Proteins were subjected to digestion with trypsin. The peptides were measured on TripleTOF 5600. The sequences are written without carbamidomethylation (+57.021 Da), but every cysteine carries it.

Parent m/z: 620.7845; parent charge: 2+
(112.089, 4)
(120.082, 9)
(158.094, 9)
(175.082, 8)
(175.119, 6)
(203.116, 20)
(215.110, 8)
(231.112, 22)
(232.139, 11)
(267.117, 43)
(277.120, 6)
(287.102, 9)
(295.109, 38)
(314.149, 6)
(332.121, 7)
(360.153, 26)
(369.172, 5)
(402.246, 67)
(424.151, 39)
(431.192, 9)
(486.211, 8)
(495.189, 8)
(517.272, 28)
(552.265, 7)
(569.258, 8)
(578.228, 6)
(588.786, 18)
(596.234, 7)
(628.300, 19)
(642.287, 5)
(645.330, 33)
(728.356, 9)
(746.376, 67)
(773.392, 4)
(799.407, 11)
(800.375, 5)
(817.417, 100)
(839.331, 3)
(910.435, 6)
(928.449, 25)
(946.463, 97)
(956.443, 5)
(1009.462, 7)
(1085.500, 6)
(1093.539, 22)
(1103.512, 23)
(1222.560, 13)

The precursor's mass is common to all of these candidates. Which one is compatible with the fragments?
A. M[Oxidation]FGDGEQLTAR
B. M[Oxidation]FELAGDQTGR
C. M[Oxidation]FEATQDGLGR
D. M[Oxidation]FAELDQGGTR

Best fit: C

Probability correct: 0.99
Fragment assignments: y_8 (817.417) | y_9 (946.463) | y_4 (402.246) | y_7 (746.376) | a_2 (267.117) | b_3 (424.151) | b_2 (295.109) | y_6 (645.330) | y_5 (517.272) | b_3-64 (360.153) | y_9-18 (928.449) | b_2-64 (231.112) | y_10 (1093.539) | y_6-17 (628.300) | precursor-64(2+) (588.786) | y_2 (232.139) | y_8-18 (799.407) | y_7-18 (728.356) | y_1-17 (158.094) | Imm-F (120.082) | b_4-64 (431.192) | b_4 (495.189) | y_2-17 (215.110) | b_5 (596.234) | b_5-18 (578.228) | y_1 (175.119) | int(FE) (277.120) | y_8-17 (800.375) | b_7 (839.331)